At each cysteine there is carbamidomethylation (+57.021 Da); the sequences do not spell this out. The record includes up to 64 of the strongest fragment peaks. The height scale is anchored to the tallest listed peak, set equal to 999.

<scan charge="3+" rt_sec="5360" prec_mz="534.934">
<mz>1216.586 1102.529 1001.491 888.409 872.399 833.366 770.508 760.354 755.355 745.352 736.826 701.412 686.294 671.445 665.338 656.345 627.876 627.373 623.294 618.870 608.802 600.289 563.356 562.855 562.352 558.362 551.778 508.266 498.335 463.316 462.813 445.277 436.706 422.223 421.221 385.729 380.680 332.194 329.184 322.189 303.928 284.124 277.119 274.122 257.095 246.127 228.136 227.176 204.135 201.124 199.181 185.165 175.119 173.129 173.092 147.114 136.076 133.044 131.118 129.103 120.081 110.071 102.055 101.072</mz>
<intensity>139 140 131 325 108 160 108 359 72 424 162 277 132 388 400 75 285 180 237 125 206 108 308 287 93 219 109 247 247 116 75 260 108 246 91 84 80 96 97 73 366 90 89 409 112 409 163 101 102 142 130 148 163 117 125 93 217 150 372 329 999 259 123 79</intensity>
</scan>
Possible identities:
1) ICLNTLQHDWFR (prob. 0.99)
PTMs: only the fixed ones
Elemental formula: C72H107N21O19S
Theoretical neutral mass: 1601.7773 Da
Share of listed intensity explained: 45%
Cleavages seen: 11 of 11
Order not fixed by the main ion series: none
Assigned peaks: immonium F = 120.08, y11^2 = 745.35, b2 = 274.12, a2 = 246.13, y10^2 = 665.34, y5 = 760.35, y6 = 888.41, immonium H = 110.07, y3 = 508.27, y4 = 623.29, y9^2 = 608.80, y1 = 175.12, internal LN = 228.14, immonium C(cam) = 133.04, y8 = 1102.53, y9 = 1216.59, y7 = 1001.49, y8^2 = 551.78, y9-NH3^2 = 600.29, internal LNT = 329.18, y5^2 = 380.68, immonium Q = 101.07, y2 = 322.19

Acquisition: Source species: Mus musculus. Sample details: genotype: wild type; health: healthy. Proteolysis was carried out with trypsin. Fragmentation was carried out by HCD, with Q Exactive HF-X as the instrument.